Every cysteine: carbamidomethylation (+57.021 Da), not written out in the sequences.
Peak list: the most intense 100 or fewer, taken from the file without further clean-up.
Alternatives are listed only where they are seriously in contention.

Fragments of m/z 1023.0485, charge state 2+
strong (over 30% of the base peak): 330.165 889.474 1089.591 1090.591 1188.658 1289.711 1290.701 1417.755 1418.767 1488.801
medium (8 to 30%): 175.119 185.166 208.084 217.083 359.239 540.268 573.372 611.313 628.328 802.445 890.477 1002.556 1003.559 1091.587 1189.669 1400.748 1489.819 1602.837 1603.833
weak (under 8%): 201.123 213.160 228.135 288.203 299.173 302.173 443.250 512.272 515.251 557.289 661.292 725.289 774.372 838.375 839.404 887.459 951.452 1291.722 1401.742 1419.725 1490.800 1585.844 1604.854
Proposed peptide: TDILNAQTVSLSNDTIAIR
Certainty: 99%
Explained intensity: 82%
Protein: Intraflagellar transport protein 80 homolog (IFT80, Q9P2H3)
Protein positions: 414-432
Species: Homo sapiens
Order taken from the database: T1-D2, N13-D14, T15-I16
Ion assignments: 175.119: y1, 201.123: internal TV, 217.083: b2, 228.135: internal LN, 288.203: y2, 299.173: internal LNA, 302.173: a3, 330.165: b3, 359.239: y3, 443.250: b4, 540.268: b5-NH3, 557.289: b5, 573.372: y5, 628.328: b6, 802.445: y7, 889.474: y8, 890.477: y8 isotope, 1002.556: y9, 1003.559: y9 isotope, 1089.591: y10, 1090.591: y10 isotope, 1091.587: y10 2nd isotope, 1188.658: y11, 1189.669: y11 isotope, 1289.711: y12, 1400.748: y13-NH3, 1401.742: y13-NH3 isotope, 1417.755: y13, 1418.767: y13 isotope, 1488.801: y14, 1602.837: y15, 1603.833: y15 isotope

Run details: Species sampled: Homo sapiens. Protease used: trypsin. Spectra were acquired by HCD fragmentation; the instrument was Q Exactive HF.